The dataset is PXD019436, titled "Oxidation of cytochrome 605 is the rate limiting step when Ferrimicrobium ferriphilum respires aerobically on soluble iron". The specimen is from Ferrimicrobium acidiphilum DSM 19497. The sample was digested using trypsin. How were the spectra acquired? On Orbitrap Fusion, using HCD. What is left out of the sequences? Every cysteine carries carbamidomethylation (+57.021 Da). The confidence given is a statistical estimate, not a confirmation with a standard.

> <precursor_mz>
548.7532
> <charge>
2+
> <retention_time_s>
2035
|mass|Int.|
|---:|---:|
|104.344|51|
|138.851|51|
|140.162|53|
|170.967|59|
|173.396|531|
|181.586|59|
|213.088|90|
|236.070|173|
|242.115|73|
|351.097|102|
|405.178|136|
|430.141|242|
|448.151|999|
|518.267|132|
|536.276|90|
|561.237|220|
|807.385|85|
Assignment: TASYLLPDGC
Conf.: 90%
Other candidates: none close
Molecular formula: C47H73N11O17S
Calculated monoisotopic mass: 1095.4907 Da
Precursor mass error: +1.1 ppm
Backbone bonds with an ion: 4 of 9
Species: Ferrimicrobium acidiphilum
Identified fragments:
| m/z | ion |
|---|---|
| 236.070 | y2 +GC |
| 351.097 | y3 +D |
| 448.151 | y4 +P |
| 561.237 | y5 +L |
| 536.276 | b5 |
| 430.141 | y4-18 |
| 242.115 | b3-18 |
| 405.178 | b4-18 |
| 518.267 | b5-18 |
| 213.088 | int PD |